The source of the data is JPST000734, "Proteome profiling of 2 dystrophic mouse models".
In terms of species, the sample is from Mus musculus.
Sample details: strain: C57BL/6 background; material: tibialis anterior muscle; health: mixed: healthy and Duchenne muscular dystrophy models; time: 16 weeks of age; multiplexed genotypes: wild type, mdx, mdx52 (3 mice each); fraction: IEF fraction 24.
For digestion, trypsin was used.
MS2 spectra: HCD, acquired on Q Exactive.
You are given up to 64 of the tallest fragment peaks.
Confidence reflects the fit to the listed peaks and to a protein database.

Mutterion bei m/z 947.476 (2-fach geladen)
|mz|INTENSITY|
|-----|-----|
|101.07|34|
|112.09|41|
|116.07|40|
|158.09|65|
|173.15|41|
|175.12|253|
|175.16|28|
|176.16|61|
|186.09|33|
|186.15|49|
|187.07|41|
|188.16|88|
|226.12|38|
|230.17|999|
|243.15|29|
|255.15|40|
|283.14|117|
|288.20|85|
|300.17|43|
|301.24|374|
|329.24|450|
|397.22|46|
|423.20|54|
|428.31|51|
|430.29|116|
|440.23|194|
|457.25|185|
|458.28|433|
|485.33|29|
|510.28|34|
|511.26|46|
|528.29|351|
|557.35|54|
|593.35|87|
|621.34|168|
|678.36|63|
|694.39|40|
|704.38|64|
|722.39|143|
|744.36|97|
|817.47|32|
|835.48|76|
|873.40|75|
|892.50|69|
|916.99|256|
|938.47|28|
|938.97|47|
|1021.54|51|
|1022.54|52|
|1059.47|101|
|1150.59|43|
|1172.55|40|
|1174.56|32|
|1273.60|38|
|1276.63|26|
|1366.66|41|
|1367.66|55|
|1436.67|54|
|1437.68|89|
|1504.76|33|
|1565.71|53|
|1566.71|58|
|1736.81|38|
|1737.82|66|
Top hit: [TMT6plex]-VEYTLGEESEAPGQR (very high, 99%)
Cleavages seen: 11 of 14
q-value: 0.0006
Precursor neutral mass: 1892.937 Da
Fragment assignments:
mz,ion
101.07,immonium Q
112.09,immonium R-NH3
158.09,y1-NH3+
175.12,y1+
186.09,internal GQ
187.07,internal GE
226.12,internal APG
230.17,intact tag
283.14,internal PGQ
301.24,a1+
329.24,b1+
430.29,a2+
440.23,y4-NH3+
457.25,y4+
458.28,b2+
511.26,y5-NH3+
528.29,y5+
593.35,a3+
621.34,b3+
694.39,a4+
704.38,b4-H2O+
722.39,b4+
744.36,y7+
817.47,b5-H2O+
835.48,b5+
873.40,y8+
892.50,b6+
938.47,p-H2O++
938.97,p-H2O++ 13C
1021.54,b7+
1022.54,b7+ 13C
1059.47,y10+
1150.59,b8+
1172.55,y11+
1273.60,y12+
1366.66,b10+
1367.66,b10+ 13C
1436.67,y13+
1437.68,y13+ 13C
1565.71,y14+
1566.71,y14+ 13C